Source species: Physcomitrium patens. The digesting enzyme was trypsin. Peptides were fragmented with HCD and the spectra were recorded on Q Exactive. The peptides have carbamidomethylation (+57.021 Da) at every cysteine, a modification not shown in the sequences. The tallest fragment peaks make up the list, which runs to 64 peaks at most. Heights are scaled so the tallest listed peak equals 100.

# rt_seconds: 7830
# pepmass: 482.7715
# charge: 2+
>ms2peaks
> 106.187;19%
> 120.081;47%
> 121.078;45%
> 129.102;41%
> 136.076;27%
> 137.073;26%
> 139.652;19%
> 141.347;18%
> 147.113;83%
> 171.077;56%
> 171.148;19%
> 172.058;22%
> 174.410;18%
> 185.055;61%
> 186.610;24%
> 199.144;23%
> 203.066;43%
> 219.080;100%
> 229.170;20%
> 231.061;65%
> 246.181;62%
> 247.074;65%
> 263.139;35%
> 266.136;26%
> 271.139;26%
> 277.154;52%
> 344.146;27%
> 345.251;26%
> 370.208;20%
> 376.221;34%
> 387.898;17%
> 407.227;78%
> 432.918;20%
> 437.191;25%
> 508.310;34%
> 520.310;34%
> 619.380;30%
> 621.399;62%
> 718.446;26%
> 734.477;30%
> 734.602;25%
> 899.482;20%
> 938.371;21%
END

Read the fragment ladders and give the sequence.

Neutral precursor mass: 963.528 Da, from m/z 482.7715 at charge 2+.

y-ion ladder, read starting at the C-terminus, from H2O plus a proton (19.018):
y1 147.113: +128.095 = K
y2 246.181: +99.068 = V
y3 345.251: +99.070 = V
y4 508.310: +163.059 = Y
y5 621.399: +113.089 = L/I
y6 734.477: +113.078 = L/I
Between the last y ion and the whole peptide (MH+): 230.06 = perhaps D + D

Beginning at a proton (1.007), read the b ions from the N-terminus:
b2 231.061: +230.054 = perhaps D + D
b3 344.146: +113.085 = L/I

Together the steps give <230.054>LLYVVK, with each open stretch written as its mass. L = Leu or Ile.

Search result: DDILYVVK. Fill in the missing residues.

230.054 Da is DD, whose residues add up to 230.054.
Calculated mass 963.528 Da; observed 963.528 Da.

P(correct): 99%
Assigned peaks: {"y1-H2O+": 129.102, "Y immonium": 136.076, "y1+": 147.113, "a2+": 203.066, "b2+": 231.061, "y2+": 246.181, "b3+": 344.146, "y3+": 345.251, "internal-LYV": 376.221, "y4+": 508.310, "y5+": 621.399, "y6+": 734.477}